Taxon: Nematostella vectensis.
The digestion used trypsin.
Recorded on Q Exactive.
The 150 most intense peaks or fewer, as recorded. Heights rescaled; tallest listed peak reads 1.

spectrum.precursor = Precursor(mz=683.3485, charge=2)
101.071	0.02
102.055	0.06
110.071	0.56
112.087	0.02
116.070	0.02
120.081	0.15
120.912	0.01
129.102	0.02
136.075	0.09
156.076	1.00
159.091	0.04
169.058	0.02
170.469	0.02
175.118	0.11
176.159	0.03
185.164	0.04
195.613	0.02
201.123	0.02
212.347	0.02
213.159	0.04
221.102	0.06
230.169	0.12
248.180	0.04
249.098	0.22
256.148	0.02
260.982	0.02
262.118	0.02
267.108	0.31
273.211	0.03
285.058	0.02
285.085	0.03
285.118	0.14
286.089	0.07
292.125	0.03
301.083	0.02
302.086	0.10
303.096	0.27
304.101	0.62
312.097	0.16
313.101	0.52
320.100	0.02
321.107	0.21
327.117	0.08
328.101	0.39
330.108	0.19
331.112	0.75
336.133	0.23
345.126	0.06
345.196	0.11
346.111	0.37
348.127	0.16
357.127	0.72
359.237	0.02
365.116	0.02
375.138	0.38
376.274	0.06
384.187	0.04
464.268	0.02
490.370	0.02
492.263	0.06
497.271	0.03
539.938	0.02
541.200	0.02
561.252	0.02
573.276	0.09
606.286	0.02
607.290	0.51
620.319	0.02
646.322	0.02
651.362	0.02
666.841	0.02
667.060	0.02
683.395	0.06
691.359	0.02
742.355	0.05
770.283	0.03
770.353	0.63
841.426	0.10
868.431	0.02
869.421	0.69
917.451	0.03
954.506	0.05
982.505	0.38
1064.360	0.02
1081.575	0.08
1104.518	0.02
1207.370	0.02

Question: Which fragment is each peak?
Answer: y1 at 156.076; y2 at 285.118; y3 at 384.187; y4 at 497.271; b1 at 345.196; b2 at 492.263; b3 at 607.290; b4 at 770.353; b5 at 869.421; b6 at 982.505; b7 at 1081.575; y2-H2O at 267.108; a2 at 464.268; a4 at 742.355; a5 at 841.426; a6 at 954.506; internal-VL-CO at 185.164; internal-VL at 213.159; imm(E) at 102.055; imm(H) at 110.071; imm(F) at 120.081; imm(Y) at 136.075; cleaved tag at 230.169

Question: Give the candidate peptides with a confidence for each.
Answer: [+229.1629]-DFDYVLVEH [firm]